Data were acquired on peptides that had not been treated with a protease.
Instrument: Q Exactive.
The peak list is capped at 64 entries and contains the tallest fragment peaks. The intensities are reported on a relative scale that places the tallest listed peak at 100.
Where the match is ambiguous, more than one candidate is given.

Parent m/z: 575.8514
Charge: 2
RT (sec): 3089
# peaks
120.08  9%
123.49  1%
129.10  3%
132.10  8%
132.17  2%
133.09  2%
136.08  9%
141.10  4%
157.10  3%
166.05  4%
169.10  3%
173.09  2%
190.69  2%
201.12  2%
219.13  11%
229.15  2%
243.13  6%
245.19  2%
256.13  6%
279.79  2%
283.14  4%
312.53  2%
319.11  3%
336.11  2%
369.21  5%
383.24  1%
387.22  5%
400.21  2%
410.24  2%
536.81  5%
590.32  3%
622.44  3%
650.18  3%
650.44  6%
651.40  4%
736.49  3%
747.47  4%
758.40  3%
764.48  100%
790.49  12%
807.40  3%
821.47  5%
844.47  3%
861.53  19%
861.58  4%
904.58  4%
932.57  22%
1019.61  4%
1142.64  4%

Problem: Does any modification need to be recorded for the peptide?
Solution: No, none to report.

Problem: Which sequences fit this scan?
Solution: LPRIAVNPASL
Est. probability: 0.99

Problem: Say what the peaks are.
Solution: 764.48 is b7 | 932.57 is b9 | 861.53 is b8 | 219.13 is y2 | 132.10 is y1 | 650.44 is b6 | 256.13 is int. PAS | 369.21 is y4-H2O | 387.22 is y4 | 141.10 is int. PA-CO | 1019.61 is b10 | 169.10 is int. PA | 622.44 is a6 | 201.12 is y2-H2O